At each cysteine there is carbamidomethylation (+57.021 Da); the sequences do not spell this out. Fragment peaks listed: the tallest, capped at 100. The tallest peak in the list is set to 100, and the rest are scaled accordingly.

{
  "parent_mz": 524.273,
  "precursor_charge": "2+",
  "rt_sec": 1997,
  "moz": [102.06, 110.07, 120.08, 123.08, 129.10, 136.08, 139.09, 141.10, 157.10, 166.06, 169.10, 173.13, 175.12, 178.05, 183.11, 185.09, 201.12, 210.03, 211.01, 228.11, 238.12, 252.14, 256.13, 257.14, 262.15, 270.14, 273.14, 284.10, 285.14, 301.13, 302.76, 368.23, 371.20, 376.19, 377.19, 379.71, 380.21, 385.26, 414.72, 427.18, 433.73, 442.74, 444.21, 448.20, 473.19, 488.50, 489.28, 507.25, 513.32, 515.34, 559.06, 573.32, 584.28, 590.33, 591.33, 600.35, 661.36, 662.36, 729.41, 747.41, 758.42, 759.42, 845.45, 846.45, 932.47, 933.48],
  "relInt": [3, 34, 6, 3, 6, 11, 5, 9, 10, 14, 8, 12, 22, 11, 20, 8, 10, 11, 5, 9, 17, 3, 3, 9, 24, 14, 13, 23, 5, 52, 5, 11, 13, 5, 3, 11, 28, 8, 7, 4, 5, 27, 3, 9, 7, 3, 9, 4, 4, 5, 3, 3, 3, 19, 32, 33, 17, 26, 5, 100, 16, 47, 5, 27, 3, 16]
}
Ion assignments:
mz,ion
110.07,immonium H
120.08,immonium F
136.08,immonium Y
175.12,y1
273.14,a2
301.13,b2
368.23,y3-NH3
385.26,y3
433.73,y7-H2O++
442.74,y7++
448.20,b3
600.35,y5
747.41,y6
First choice: YHFSQPIR, probability 0.99
Modified residues: none | Elemental formula: C49H70N14O12 | Theoretical neutral mass: 1046.5298 Da | Order taken from the database: S4-Q5, P6-I7

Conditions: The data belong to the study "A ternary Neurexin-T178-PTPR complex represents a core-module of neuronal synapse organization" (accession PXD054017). Species listed for the study: Mus musculus and Rattus norvegicus. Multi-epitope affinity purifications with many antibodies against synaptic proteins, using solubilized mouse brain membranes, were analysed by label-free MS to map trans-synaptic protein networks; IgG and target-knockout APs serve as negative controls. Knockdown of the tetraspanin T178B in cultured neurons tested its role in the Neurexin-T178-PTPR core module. Sample details: genotype: T178B knockdown (shRNA); treatment: affinity purification with anti-PTPRS; method: Q Exactive HF-X, HCD top25. Cleaved with trypsin.